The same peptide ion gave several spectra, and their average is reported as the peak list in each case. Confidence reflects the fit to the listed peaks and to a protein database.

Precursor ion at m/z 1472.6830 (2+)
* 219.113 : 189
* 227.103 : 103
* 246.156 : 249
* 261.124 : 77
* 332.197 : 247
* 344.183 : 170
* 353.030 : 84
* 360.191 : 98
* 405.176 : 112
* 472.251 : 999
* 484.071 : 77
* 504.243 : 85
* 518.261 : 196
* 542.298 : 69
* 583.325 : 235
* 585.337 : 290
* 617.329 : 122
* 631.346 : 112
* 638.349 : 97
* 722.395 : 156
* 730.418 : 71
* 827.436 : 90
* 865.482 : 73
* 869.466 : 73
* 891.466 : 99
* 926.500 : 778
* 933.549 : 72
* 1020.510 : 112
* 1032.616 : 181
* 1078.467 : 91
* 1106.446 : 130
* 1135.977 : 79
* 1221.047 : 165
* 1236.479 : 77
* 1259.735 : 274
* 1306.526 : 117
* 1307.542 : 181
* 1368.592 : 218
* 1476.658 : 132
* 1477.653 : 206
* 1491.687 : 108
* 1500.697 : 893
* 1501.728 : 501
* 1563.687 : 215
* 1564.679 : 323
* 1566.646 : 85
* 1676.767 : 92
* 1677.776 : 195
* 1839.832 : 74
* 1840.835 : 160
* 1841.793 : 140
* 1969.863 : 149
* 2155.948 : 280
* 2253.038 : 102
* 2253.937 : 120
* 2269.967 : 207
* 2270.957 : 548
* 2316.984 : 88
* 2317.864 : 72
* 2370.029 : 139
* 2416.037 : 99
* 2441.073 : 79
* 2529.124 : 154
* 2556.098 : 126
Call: FAIIDAVNGEEYLSGLAEC[+79.9663]FHLPEAR, probability 0.90
Molecular formula: C129H195N32O43PS
Residues whose order the peaks leave open: F1-A2, I4-A6, N8-C19, P23-E24, A25-R26
What each peak is: 246.156 [y2]; 472.251 [y4]; 585.337 [y5]; 722.395 [y6]; 869.466 [y7]; 219.113 [b2]; 332.197 [b3]; 631.346 [b6]; 730.418 [b7]; 542.298 [b5-H2O]; 827.436 [b8-NH3]

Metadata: The biological material was derived from Escherichia coli. The technique used to fragment the peptides was HCD.